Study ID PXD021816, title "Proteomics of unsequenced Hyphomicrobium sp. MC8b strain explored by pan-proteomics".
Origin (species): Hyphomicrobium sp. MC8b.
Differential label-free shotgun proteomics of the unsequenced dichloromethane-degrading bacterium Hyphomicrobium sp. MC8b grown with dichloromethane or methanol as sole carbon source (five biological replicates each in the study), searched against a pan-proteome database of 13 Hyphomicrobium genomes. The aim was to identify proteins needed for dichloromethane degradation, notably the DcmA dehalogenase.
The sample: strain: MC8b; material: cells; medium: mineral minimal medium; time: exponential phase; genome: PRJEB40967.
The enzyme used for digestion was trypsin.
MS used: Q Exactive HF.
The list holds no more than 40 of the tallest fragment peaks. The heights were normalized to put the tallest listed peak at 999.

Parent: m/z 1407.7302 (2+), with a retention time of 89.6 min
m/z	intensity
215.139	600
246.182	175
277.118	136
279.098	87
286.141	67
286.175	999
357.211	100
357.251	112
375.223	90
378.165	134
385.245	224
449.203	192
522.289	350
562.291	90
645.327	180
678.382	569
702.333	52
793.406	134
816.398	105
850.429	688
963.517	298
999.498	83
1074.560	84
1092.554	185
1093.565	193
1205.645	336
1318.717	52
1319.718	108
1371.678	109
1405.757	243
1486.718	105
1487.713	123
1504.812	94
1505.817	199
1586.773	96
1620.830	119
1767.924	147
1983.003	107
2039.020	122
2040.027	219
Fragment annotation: 215.139 is b2 | 246.182 is y2 | 277.118 is internal FE | 279.098 is internal YD | 286.141 is internal DLG | 286.175 is b3 | 357.211 is y3-H2O | 357.251 is a4 | 375.223 is y3 | 378.165 is internal VYD | 385.245 is b4 | 449.203 is internal AVYD | 522.289 is y4 | 645.327 is b6-H2O | 678.382 is y6 | 793.406 is y7 | 850.429 is y8 | 963.517 is y9 | 1074.560 is y10-H2O | 1092.554 is y10 | 1093.565 is y10 M+1 | 1205.645 is y11 | 1318.717 is y12 | 1405.757 is y13 | 1504.812 is y14 | 2039.020 is y20 | 2040.027 is y20 M+1
Possible sequences:
* TIAVYDLGGGTFDVSILEIGDGVFEVK | very strong, 99%
PTMs: none; Chemical formula: C129H200N28O42; Calculated mass: 2813.4375 Da; Error: +3.0 ppm; Observed mass: 2813.446 Da